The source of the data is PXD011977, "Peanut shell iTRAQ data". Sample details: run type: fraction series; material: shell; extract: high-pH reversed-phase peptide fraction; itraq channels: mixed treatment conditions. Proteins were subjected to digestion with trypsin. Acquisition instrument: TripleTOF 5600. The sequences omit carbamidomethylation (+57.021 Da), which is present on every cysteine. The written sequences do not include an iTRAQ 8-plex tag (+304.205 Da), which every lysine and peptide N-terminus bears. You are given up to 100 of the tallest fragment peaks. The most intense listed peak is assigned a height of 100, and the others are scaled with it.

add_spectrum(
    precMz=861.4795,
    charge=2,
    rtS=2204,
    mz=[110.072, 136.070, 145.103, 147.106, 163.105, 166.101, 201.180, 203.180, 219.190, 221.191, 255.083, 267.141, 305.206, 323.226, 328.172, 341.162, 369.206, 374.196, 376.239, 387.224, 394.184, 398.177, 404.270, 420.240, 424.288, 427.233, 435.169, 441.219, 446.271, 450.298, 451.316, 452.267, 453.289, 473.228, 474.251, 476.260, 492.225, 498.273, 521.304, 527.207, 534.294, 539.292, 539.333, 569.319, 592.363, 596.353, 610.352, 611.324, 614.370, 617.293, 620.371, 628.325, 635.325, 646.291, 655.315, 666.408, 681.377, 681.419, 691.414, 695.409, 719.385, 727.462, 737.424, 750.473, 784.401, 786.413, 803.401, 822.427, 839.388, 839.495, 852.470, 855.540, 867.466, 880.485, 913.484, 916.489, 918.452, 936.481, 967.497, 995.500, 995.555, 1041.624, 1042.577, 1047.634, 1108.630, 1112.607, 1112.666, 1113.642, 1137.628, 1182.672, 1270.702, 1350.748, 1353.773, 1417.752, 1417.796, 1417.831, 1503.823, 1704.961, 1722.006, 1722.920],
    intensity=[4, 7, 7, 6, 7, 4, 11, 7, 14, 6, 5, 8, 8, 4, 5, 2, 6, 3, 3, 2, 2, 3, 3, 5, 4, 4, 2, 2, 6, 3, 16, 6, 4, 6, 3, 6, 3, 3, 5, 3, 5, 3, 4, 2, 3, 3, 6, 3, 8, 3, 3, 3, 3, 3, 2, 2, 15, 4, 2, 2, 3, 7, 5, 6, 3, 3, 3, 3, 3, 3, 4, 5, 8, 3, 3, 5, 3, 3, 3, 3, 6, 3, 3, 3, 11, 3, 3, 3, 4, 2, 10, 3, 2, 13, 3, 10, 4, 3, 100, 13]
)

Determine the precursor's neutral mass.
It comes to 1720.944 Da, via (m/z − 1.00728) × 2.

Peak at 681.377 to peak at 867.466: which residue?
The gap comes to 186.089. The residue that fits is tryptophan (W), residue mass 186.079.

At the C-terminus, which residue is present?
Lysine, written K.

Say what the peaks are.
451.32 y1; 614.37 y2; 727.46 y3; 855.54 y4; 1041.62 y5; 521.30 y5^2; 1270.70 y8; 610.35 b3; 681.38 b4; 867.47 b5; 1108.63 b7; 424.29 a1

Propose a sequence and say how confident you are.
FSAAWQLYK
Certainty: 0.99
Also possible: n/a